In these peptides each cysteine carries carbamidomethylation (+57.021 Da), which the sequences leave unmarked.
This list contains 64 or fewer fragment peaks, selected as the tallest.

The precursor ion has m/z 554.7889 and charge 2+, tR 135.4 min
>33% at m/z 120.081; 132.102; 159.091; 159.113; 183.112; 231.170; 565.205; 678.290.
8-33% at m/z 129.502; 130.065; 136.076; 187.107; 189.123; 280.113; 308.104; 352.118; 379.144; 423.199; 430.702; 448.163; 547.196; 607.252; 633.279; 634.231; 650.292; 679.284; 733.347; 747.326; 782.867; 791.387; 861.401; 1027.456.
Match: CFAADIISVL
ID confidence: 99%
Formula: C50H81N11O15S
Explained intensity: 56%
Cleavages seen: 7 of 9
Precursor neutral mass: 1107.563 Da
Cleavage: one end was not made by the enzyme
Peak annotations: b6 = 678.290 | b5 = 565.205 | internal SV-CO = 159.113 | y1 = 132.102 | y2 = 231.170 | immonium F = 120.081 | a6 = 650.292 | internal SV = 187.107 | b3 = 379.144 | a2 = 280.113 | b2 = 308.104 | b5-H2O = 547.196 | b7 = 791.387

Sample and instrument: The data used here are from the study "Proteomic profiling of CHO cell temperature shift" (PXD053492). Organism: Cricetulus griseus. The sample: strain: CHO-K1 (monoclonal antibody producing); material: cells; medium: SFM-II; treatment: 37 °C (no shift). The peptides result from digestion with trypsin. The fragmentation method was HCD, and the measurements were made on Orbitrap Eclipse.